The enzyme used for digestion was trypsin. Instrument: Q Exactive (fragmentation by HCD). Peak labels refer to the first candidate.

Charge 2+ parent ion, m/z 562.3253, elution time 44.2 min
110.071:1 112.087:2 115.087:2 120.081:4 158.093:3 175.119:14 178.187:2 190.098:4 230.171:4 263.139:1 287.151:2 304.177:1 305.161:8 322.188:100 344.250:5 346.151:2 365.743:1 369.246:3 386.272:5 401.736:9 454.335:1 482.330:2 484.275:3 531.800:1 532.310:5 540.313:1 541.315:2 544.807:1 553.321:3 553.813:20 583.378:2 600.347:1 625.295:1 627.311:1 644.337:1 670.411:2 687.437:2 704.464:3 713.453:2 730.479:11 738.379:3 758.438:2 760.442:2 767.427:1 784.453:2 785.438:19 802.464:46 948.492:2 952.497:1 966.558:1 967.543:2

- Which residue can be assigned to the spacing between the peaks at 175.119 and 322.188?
  Subtraction gives 147.069, which matches the residue mass of phenylalanine (F) (147.068).

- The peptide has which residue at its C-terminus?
  R = arginine.

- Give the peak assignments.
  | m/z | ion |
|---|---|
| 112.09 | imm R-NH3 |
| 120.08 | imm F |
| 158.09 | y1-NH3 |
| 175.12 | y1 |
| 230.17 | tag ion |
| 304.18 | y2-H2O |
| 305.16 | y2-NH3 |
| 322.19 | y2 |
| 386.27 | b1 |
| 401.74 | b5 2+ |
| 482.33 | b2-NH3 |
| 553.32 | p-H2O 2+ |
| 553.81 | p-NH3 2+ |
| 583.38 | b3-NH3 |
| 625.30 | y5 |
| 670.41 | b4-NH3 |
| 687.44 | b4 |
| 738.38 | y6 |
| 784.45 | b5-H2O |
| 785.44 | b5-NH3 |
| 802.46 | b5 |

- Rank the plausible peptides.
  [TMT6plex]-RITSDFR
Assignment confidence: high, 98%

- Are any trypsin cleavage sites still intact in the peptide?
  1, on the C-terminal side of R1.

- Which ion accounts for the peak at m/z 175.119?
  The peak at m/z 175.119 comes from y1, that is, the last residue (R), charge 1+.

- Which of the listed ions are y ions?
  y1, y2, y5 and y6.

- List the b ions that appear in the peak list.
  b1, b4 and b5.